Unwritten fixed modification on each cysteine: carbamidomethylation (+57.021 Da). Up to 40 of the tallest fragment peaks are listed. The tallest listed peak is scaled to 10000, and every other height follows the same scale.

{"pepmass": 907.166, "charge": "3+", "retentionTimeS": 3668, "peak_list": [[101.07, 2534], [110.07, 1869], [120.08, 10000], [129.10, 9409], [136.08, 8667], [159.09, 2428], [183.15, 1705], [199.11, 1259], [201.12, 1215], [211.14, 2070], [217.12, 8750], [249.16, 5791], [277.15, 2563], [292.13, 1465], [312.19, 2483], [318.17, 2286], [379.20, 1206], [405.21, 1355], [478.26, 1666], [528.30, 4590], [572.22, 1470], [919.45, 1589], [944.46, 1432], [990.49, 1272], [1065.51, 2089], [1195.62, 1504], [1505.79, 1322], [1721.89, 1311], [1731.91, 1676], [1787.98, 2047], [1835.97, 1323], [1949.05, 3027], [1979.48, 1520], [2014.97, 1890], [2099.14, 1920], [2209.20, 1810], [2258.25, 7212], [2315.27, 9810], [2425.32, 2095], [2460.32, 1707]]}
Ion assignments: imm Y at 136.08, imm W at 159.09, internal-PI-CO at 183.15, y2-H2O at 199.11, internal-PI at 211.14, y2 at 217.12, a2 at 249.16, b2 at 277.15, internal-YQ at 292.13, internal-PIT at 312.19, y3 at 318.17, b3 at 405.21, y5 at 528.30, y16 at 1835.97, y17 at 1949.05, y20 at 2258.25, y21 at 2315.27, y22-H2O at 2425.32
Interpretation: LYQGPIVLNPWDQVKRNAVPITPT
Confidence: high
Also possible: none in contention
Modified residues: none
Monoisotopic mass: 2718.4857 Da
Intensity explained: 57%
Bonds covered: 8 of 23
Species: Bos taurus
Observed mass: 2718.476 Da

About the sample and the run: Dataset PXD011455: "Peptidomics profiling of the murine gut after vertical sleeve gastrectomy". Sample from Mus musculus. No protease step here; the peptides were measured undigested. Spectrometer: Q Exactive.